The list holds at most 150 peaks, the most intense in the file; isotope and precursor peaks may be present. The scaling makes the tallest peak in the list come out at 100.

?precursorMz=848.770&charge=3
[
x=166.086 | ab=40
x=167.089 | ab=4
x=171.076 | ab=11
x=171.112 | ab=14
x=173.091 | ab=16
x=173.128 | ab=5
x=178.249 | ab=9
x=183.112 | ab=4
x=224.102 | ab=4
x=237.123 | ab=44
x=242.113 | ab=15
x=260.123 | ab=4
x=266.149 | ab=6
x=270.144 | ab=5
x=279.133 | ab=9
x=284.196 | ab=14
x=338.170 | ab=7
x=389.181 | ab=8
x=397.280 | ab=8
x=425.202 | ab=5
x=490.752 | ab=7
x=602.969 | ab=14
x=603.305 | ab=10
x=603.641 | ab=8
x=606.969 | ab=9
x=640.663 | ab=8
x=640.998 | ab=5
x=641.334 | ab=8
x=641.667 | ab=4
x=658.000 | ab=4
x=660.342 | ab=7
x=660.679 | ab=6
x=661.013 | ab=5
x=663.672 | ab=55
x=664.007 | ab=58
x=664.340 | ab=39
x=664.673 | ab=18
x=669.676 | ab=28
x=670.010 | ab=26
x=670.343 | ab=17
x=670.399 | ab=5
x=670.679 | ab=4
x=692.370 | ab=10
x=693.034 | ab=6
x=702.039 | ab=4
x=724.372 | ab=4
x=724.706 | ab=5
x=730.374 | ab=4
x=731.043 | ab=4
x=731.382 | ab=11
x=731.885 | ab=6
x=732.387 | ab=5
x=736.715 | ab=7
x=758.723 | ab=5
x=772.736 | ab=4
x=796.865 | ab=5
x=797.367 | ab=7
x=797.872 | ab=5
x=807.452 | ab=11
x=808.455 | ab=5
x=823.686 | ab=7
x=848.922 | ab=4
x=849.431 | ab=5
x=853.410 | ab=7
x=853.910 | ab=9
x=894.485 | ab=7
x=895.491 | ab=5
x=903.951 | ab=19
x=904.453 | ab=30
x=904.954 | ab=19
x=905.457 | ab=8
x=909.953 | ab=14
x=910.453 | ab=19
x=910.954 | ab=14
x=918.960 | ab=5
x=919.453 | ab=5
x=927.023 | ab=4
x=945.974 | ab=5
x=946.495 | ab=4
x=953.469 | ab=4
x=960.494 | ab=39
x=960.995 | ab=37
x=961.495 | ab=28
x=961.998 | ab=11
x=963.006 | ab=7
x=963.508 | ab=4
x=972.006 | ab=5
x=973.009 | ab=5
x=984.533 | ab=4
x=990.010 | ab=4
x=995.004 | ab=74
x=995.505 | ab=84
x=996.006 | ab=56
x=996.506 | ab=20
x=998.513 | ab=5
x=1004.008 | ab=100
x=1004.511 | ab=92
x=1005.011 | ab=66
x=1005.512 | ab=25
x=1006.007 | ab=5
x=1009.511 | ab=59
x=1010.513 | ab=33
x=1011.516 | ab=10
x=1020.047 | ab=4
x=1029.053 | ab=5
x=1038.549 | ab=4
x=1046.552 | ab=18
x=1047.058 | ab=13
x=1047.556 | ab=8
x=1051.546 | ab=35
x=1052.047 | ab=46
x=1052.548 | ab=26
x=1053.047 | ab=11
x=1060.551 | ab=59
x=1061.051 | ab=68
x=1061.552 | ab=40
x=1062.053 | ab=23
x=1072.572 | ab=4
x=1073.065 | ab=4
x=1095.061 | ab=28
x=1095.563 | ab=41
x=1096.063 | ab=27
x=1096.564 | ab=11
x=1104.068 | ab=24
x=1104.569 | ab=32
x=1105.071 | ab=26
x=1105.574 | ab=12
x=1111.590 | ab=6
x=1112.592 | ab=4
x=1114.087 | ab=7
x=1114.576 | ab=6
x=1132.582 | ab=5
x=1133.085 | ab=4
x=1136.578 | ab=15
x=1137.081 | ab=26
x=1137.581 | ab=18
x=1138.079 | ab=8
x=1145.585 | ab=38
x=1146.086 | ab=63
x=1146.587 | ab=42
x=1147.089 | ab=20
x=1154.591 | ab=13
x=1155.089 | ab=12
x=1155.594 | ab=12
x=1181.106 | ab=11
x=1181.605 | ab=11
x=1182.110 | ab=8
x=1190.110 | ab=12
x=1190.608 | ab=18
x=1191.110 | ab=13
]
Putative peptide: VALLC(cam)LHSDPQARPTM(ox)LSISTAF - high
Mods: carbamidomethylation on C5 and oxidation on M16 | Molecular formula: C111H182N30O34S2 | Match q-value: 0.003 | Precursor neutral mass: 2543.288 Da | Residues whose order the peaks leave open: V1-A2, C5-L6, P10-R13, P14-M16
Annotated peaks: 166.086 = y1, 237.123 = y2, 338.170 = y3, 425.202 = y4, 171.112 = b2, 284.196 = b3, 397.280 = b4, 670.399 = b6, 807.452 = b7, 894.485 = b8, 1009.511 = b9, 731.382 = b13(2+), 903.951 = b16(2+), 960.494 = b17(2+), 1004.008 = b18(2+), 1060.551 = b19(2+), 1104.068 = b20(2+), 1154.591 = b21(2+), 1190.110 = b22(2+), 995.004 = b18-18(2+), 1051.546 = b19-18(2+), 1095.061 = b20-18(2+), 1095.563 = b20-17(2+), 1145.585 = b21-18(2+), 1146.086 = b21-17(2+), 1181.106 = b22-18(2+), 173.091 = TA internal, 242.113 = STA-18 internal, 260.123 = STA internal, 167.089 = y1 M+1, 731.885 = b13(2+) M+1, 732.387 = b13(2+) M+2, 808.455 = b7 M+1, 895.491 = b8 M+1, 904.453 = b16(2+) M+1, 904.954 = b16(2+) M+2, 905.457 = b16(2+) M+3, 960.995 = b17(2+) M+1, 961.495 = b17(2+) M+2, 961.998 = b17(2+) M+3, 995.505 = b18-18(2+) M+1, 996.006 = b18-18(2+) M+2, 996.506 = b18-18(2+) M+3, 1004.511 = b18(2+) M+1, 1005.011 = b18(2+) M+2, 1005.512 = b18(2+) M+3, 1010.513 = b9 M+1, 1011.516 = b9 M+2, 1052.047 = b19-18(2+) M+1, 1052.548 = b19-18(2+) M+2, 1053.047 = b19-18(2+) M+3, 1061.051 = b19(2+) M+1, 1061.552 = b19(2+) M+2, 1062.053 = b19(2+) M+3, 1096.063 = b20-17(2+) M+1, 1096.564 = b20-17(2+) M+2, 1104.569 = b20(2+) M+1, 1105.071 = b20(2+) M+2, 1105.574 = b20(2+) M+3, 1146.587 = b21-17(2+) M+1, 1147.089 = b21-17(2+) M+2, 1155.089 = b21(2+) M+1, 1155.594 = b21(2+) M+2, 1181.605 = b22-18(2+) M+1, 1182.110 = b22-18(2+) M+2, 1190.608 = b22(2+) M+1, 1191.110 = b22(2+) M+2

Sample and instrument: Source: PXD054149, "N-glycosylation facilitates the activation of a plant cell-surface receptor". Sample: Arabidopsis thaliana. The sample: material: seedlings, MIK2-HA gel band; genotype: 35S::MIK2-HA overexpression; time: 2 weeks; medium: 1/2 MS plates; extract: anti-HA immunoprecipitation, in-gel trypsin digest. Digestion enzyme: trypsin. For these measurements the instrument was Orbitrap Fusion Lumos and fragmentation was done by HCD.